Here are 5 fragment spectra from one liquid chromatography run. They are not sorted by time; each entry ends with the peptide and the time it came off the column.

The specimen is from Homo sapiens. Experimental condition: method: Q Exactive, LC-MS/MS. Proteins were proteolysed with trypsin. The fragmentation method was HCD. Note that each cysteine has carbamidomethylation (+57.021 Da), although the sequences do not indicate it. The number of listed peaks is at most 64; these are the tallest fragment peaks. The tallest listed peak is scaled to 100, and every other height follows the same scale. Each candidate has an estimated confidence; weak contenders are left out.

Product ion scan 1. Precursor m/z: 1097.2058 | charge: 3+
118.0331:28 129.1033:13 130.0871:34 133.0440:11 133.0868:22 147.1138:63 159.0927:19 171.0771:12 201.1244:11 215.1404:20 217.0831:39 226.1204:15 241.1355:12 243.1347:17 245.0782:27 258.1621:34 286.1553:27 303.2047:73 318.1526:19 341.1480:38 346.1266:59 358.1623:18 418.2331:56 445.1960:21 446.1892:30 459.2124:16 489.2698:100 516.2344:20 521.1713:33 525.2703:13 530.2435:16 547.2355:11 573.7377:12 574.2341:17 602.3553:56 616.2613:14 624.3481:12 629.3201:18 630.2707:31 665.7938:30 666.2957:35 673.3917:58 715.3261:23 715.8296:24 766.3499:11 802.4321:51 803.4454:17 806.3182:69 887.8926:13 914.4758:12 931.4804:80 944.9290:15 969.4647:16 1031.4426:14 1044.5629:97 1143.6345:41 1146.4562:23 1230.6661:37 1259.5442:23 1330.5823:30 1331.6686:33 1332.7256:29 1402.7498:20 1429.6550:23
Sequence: WVCTSGDPQDLAVTDELATSVLEEAIADGVK [very high, 99%]
Matched peaks: 147.1138 = y1; 303.2047 = y3; 418.2331 = y4; 489.2698 = y5; 602.3553 = y6; 673.3917 = y7; 802.4321 = y8; 931.4804 = y9; 1044.5629 = y10; 1143.6345 = y11; 1230.6661 = y12; 1402.7498 = y14; 286.1553 = b2; 446.1892 = b3; 547.2355 = b4; 806.3182 = b7; 1146.4562 = b10; 1259.5442 = b11; 1330.5823 = b12; 1429.6550 = b13; 129.1033 = y1-18; 130.0871 = y1-17; 616.2613 = b5-18; 258.1621 = a2; 201.1244 = internal VT; 215.1404 = internal EL-28; 217.0831 = internal TD; 226.1204 = internal PQ; 243.1347 = internal EL; 245.0782 = internal DE; 341.1480 = internal DPQ; 346.1266 = internal TDE; 358.1623 = internal DEL; 445.1960 = internal VTDE; 459.2124 = internal TDEL; 525.2703 = internal PQDLA; 133.0440 = imm(C(cam)); 159.0927 = imm(W)
RT: 210.8 min

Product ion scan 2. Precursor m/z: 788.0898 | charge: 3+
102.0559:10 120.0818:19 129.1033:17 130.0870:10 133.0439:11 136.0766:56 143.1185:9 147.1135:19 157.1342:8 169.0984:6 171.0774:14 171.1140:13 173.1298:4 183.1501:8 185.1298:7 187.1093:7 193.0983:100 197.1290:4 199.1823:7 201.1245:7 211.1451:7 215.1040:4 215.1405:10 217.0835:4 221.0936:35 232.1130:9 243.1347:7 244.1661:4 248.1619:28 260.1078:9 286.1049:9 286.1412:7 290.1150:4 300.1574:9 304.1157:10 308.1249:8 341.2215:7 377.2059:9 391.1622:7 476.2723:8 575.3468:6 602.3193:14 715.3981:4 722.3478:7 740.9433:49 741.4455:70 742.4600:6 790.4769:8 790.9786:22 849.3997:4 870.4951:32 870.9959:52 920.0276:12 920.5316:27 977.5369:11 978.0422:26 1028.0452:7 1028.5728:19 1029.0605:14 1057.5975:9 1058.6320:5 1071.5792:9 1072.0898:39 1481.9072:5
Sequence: GYSTDVCVPISRLPEIVVQ[+0.9840]TK [very high, 99%]
Matched peaks: 147.1135 = y1; 248.1619 = y2; 377.2059 = y3; 476.2723 = y4; 575.3468 = y5; 740.9433 = y13(2+); 790.4769 = y14(2+); 870.4951 = y15(2+); 920.0276 = y16(2+); 977.5369 = y17(2+); 1071.5792 = y19(2+); 221.0936 = b2; 308.1249 = b3; 129.1033 = y1-18; 130.0870 = y1-17; 290.1150 = b3-18; 391.1622 = b4-18; 193.0983 = a2; 173.1298 = internal IS-28; 183.1501 = internal PI-28; 187.1093 = internal DV-28; 197.1290 = internal VP; 201.1245 = internal IS; 211.1451 = internal PI; 215.1040 = internal DV; 215.1405 = internal EI-28; 217.0835 = internal TD; 232.1130 = internal VC-28; 243.1347 = internal EI; 260.1078 = internal VC; 286.1049 = internal STD-18; 304.1157 = internal STD; 102.0559 = imm(E); 133.0439 = imm(C(cam)); 136.0766 = imm(Y); 741.4455 = y13(2+)+i; 870.9959 = y15(2+)+i; 920.5316 = y16(2+)+i
RT: 175.2 min

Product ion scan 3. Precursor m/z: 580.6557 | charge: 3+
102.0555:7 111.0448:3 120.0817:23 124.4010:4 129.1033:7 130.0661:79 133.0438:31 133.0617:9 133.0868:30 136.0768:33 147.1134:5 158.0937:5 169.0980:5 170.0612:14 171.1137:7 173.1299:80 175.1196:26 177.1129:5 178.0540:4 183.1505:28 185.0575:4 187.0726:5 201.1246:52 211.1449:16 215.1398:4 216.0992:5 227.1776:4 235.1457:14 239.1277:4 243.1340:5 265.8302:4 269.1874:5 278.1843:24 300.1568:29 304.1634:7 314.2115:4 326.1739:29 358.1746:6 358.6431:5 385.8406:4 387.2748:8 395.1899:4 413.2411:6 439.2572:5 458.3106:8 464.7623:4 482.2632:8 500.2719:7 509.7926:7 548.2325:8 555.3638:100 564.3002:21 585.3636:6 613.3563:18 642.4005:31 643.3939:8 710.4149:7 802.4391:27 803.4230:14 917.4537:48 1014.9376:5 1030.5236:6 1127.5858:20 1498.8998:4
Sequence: SLLGELPIDCSPALVR [very high, 99%]
Matched peaks: 175.1196 = y1; 387.2748 = y3; 458.3106 = y4; 555.3638 = y5; 278.1843 = y5(2+); 642.4005 = y6; 802.4391 = y7; 917.4537 = y8; 1030.5236 = y9; 1127.5858 = y10; 564.3002 = y10(2+); 201.1246 = b2; 314.2115 = b3; 500.2719 = b5; 613.3563 = b6; 710.4149 = b7; 158.0937 = y1-17; 482.2632 = b5-18; 173.1299 = a2; 585.3636 = a6; 169.0980 = internal PA; 171.1137 = internal LG; 183.1505 = internal LP-28; 187.0726 = internal GE; 211.1449 = internal LP; 215.1398 = internal EL-28; 227.1776 = internal LL; 243.1340 = internal EL; 300.1568 = internal LGE; 326.1739 = internal PID; 413.2411 = internal LLGE; 439.2572 = internal LPID; 102.0555 = imm(E); 133.0438 = imm(C(cam))
RT: 186.7 min

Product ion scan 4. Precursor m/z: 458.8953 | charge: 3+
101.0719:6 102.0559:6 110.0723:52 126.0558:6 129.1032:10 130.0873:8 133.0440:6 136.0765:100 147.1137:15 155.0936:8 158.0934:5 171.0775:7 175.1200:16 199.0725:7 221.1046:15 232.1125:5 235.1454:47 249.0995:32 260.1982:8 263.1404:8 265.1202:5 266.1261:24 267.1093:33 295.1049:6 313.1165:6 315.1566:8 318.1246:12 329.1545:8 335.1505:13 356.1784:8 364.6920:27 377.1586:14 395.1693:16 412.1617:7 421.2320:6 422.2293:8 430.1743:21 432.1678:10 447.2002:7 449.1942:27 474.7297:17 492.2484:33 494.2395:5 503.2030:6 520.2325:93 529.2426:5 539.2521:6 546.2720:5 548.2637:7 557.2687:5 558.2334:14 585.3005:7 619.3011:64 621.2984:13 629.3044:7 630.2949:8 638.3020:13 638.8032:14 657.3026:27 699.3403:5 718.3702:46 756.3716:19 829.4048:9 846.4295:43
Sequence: VYQ[+0.9840]HQVVANCR [very high, 99%]
Matched peaks: 175.1200 = y1; 335.1505 = y2; 449.1942 = y3; 520.2325 = y4; 619.3011 = y5; 718.3702 = y6; 846.4295 = y7; 492.2484 = y8(2+); 638.3020 = y10(2+); 263.1404 = b2; 529.2426 = b4; 657.3026 = b5; 329.1545 = b5(2+); 756.3716 = b6; 158.0934 = y1-17; 318.1246 = y2-17; 432.1678 = y3-17; 503.2030 = y4-17; 829.4048 = y7-17; 235.1454 = a2; 629.3044 = a5; 266.1261 = internal HQ; 267.1093 = internal Q[+0.9840]H; 395.1693 = internal Q[+0.9840]HQ; 430.1743 = internal YQ[+0.9840]H; 494.2395 = internal Q[+0.9840]HQV; 558.2334 = internal YQ[+0.9840]HQ; 101.0719 = imm(Q); 110.0723 = imm(H); 133.0440 = imm(C(cam)); 136.0765 = imm(Y); 638.8032 = y10(2+)+i
RT: 26.5 min

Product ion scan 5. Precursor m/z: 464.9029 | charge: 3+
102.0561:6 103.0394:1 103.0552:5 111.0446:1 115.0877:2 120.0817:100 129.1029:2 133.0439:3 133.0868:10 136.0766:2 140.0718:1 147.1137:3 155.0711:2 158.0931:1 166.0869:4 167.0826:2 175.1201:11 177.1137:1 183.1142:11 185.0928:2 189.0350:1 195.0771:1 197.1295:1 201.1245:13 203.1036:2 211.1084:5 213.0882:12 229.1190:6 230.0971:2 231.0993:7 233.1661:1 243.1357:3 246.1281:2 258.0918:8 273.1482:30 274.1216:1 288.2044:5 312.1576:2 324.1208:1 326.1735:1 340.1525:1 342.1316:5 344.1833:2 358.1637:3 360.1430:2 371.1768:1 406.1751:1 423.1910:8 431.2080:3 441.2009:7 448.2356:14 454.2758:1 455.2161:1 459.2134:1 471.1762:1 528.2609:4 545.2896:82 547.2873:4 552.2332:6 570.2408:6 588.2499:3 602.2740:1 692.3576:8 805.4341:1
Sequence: Q[+0.9840]VETELFPCLR [very high, 99%]
Matched peaks: 175.1201 = y1; 288.2044 = y2; 448.2356 = y3; 545.2896 = y4; 273.1482 = y4(2+); 692.3576 = y5; 805.4341 = y6; 229.1190 = b2; 358.1637 = b3; 459.2134 = b4; 588.2499 = b5; 158.0931 = y1-17; 431.2080 = y3-17; 528.2609 = y4-17; 211.1084 = b2-18; 340.1525 = b3-18; 441.2009 = b4-18; 570.2408 = b5-18; 102.0561 = a1; 201.1245 = a2; 203.1036 = internal ET-28; 213.0882 = internal ET-18; 230.0971 = internal PC-28; 231.0993 = internal ET; 243.1357 = internal EL; 246.1281 = internal CL-28; 258.0918 = internal PC; 274.1216 = internal CL; 326.1735 = internal TEL-18; 342.1316 = internal ETE-18; 344.1833 = internal TEL; 360.1430 = internal ETE; 371.1768 = internal PCL; 120.0817 = imm(F); 133.0439 = imm(C(cam))
RT: 141.1 min